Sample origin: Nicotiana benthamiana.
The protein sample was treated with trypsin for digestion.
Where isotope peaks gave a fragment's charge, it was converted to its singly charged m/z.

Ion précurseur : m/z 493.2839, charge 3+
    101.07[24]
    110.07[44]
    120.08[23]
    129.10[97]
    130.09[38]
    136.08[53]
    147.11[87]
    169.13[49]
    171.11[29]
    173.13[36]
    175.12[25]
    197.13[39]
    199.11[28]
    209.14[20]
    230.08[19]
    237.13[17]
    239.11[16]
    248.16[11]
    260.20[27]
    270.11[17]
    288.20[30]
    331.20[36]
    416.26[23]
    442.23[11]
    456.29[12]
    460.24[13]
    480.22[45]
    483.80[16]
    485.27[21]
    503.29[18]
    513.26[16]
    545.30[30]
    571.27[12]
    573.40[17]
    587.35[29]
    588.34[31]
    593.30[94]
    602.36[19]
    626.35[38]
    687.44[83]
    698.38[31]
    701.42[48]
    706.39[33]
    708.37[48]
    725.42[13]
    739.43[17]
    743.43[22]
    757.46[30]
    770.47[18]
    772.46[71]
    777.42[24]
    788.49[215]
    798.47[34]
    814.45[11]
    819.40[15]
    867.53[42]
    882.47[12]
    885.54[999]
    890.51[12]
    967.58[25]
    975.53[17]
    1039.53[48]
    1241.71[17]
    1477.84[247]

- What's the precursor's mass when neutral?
  Using (m/z − 1.00728) × 3, the mass is 1476.830 Da.

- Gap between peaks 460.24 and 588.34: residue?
  The separation is 128.10, consistent with lysine (K) at residue mass 128.09.

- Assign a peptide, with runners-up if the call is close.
  HVDGALLALKEPSK, 99%

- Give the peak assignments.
  - 885.54: y8
- 1477.84: prec
- 129.10: y1-H2O
- 593.30: b6
- 147.11: y1
- 772.46: y7
- 701.42: y6
- 480.22: b5
- 110.07: immonium H
- 867.53: y8-H2O
- 130.09: y1-NH3
- 331.20: y3
- 706.39: b7
- 588.34: y5
- 777.42: b8
- 209.14: a2
- 1241.71: y12
- 237.13: b2
- 460.24: y4
- 890.51: b9
- 442.23: y4-H2O

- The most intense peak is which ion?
  The peak at m/z 885.54 is y8: the last 8 residues (LALKEPSK), charge 1+.

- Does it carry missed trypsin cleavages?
  Missed cleavages: 1; C-terminal to K10.

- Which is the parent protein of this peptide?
  UBP1-associated protein 2C-like (LOC104212589, A0A1U7UVX8, Nicotiana sylvestris), residues 120 to 133 (shared; other genes: 1).

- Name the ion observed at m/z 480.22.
  m/z 480.22 is labelled b5, which refers to the first 5 residues (HVDGA), charge 1+.